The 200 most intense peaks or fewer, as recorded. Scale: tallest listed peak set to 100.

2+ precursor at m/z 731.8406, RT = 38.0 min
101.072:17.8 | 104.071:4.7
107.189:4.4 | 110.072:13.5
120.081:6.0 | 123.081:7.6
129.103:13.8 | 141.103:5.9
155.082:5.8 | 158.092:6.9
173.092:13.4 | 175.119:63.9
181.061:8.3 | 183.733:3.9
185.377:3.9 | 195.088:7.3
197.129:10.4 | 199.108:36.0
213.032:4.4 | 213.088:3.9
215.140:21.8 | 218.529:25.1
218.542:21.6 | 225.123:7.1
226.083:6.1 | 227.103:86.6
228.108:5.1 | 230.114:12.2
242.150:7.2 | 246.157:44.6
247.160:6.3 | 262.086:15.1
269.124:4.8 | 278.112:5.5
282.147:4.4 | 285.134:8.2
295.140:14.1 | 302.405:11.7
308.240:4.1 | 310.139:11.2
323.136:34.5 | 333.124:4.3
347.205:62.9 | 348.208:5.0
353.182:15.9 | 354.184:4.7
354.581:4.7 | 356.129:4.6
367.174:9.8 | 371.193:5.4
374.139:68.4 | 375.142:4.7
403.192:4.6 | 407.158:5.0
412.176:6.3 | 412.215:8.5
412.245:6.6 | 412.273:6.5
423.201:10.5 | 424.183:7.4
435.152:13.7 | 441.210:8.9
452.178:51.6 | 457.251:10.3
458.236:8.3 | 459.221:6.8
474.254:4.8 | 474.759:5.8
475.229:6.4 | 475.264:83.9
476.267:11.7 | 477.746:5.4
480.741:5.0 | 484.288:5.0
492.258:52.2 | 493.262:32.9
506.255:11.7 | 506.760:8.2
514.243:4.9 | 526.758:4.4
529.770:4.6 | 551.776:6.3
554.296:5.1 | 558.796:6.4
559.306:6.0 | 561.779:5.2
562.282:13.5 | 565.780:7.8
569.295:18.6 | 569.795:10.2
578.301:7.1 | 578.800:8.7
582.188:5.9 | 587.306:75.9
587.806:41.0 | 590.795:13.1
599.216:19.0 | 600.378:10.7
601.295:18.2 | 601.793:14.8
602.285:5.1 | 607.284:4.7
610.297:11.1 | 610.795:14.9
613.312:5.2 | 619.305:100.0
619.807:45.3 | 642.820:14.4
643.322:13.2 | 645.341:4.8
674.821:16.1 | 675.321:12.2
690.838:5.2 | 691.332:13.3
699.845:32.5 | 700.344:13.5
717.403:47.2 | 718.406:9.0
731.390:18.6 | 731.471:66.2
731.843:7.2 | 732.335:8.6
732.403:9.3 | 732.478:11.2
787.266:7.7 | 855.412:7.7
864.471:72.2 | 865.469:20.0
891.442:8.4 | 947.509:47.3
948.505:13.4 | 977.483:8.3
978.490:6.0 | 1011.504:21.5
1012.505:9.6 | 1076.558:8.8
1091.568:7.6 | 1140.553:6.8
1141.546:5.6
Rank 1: [Gln->pyro-Glu]-QNPEM[Oxidation]FK[GG]QTAR
ID confidence: very strong, 99%
Modifications: cyclisation to pyroglutamate on the N-terminus, oxidation on M5 and a diglycine remnant of ubiquitin on K7; Formula: C61H95N19O21S; Precursor error: -0.3 ppm; Bonds covered: 9 of 10; From protein: Ubiquitin-conjugating enzyme E2 K (UBE2K, P61086); Residues: 136-146; Protein's organism: Homo sapiens; Precursor neutral mass: 1461.667 Da; Stretches of unproven order: Q1-N2
Peak annotations:
ion	m/z
imm Q	101.072
imm F	120.081
internal TA-18	155.082
y1-17	158.092
internal TA	173.092
y1	175.119
internal PE-28	199.108
b2	226.083
internal PE	227.103
internal PE M+1	228.108
internal QT	230.114
y2	246.157
y2 M+1	247.160
a3	295.140
b3	323.136
y3	347.205
y3 M+1	348.208
internal PEM[Oxidation]-18	356.129
internal PEM[Oxidation]	374.139
internal PEM[Oxidation] M+1	375.142
a4	424.183
b4-17	435.152
b4	452.178
y4-18	457.251
y4-17	458.236
y7-64^2+	474.254
y4	475.264
y4 M+1	476.267
y7^2+	506.255
y7^2+ M+1	506.760
y8-18^2+	561.779
b5-17	582.188
y9-64^2+	587.306
y9-64^2+ M+1	587.806
b5	599.216
y9-18^2+	610.297
y9-17^2+	610.795
y9^2+	619.305
y9^2+ M+1	619.807
precursor-64^2+	699.845
precursor-64^2+ M+1	700.344
y5	717.403
y5 M+1	718.406
precursor^2+	731.843
y6	864.471
y6 M+1	865.469
y7-64	947.509
y7-64 M+1	948.505
y7	1011.504
y7 M+1	1012.505
y8-64	1076.558
y8	1140.553
y8 M+1	1141.546

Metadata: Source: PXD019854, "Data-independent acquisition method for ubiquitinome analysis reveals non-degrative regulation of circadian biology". The analysed material came from Homo sapiens. Recorded for this sample: strain: U2OS; material: cells; treatment: MG132 (proteasome inhibitor); dose: 10 µM; time: 4 h; medium: DMEM with 10% fetal bovine serum; extract: diGly (K-ε-GG) antibody enrichment; fraction: pool P1. enzyme=trypsin. Acquisition details: instrument Q Exactive, fragmentation HCD.